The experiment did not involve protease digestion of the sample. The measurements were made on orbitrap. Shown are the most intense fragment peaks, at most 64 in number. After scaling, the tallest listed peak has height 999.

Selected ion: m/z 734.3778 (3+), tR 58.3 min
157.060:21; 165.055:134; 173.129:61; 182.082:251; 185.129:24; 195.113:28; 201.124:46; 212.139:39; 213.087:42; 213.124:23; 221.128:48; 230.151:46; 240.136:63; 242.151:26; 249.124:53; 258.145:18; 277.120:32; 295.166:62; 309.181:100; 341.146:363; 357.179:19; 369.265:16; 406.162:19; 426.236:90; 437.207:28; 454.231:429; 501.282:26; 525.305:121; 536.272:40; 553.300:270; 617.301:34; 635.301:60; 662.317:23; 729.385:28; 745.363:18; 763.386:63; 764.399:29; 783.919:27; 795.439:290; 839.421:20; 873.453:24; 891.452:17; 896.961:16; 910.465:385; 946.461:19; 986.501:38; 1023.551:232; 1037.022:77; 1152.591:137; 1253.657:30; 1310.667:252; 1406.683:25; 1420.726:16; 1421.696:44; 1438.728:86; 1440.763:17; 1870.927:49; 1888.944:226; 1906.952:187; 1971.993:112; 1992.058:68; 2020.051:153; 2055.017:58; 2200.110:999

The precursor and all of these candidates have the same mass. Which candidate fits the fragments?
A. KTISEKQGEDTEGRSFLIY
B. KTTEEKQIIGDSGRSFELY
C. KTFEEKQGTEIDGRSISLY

Option C: KTFEEKQGTEIDGRSISLY.

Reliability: confident
Matched peaks: {"internal SI-28": 173.129, "y1": 182.082, "internal SI": 201.124, "b2-18": 212.139, "b2-17": 213.124, "internal TF-28": 221.128, "b2": 230.151, "internal EK-18": 240.136, "internal TF": 249.124, "internal EK": 258.145, "internal FE": 277.120, "y2": 295.166, "internal FEE": 406.162, "b5-18": 617.301, "b5": 635.301, "b6": 763.386, "y14^2": 783.919, "y7": 795.439, "y15-18^2": 839.421, "b7-18": 873.453, "b7": 891.452, "y8": 910.465, "y17^2": 986.501, "y9": 1023.551, "y18^2": 1037.022, "y10": 1152.591, "y11": 1253.657, "y12": 1310.667, "b12": 1406.683, "y13-18": 1420.726, "y13-17": 1421.696, "y13": 1438.728, "b17-18": 1888.944, "b17": 1906.952, "y17": 1971.993, "a18": 1992.058, "b18": 2020.051, "y18-18": 2055.017}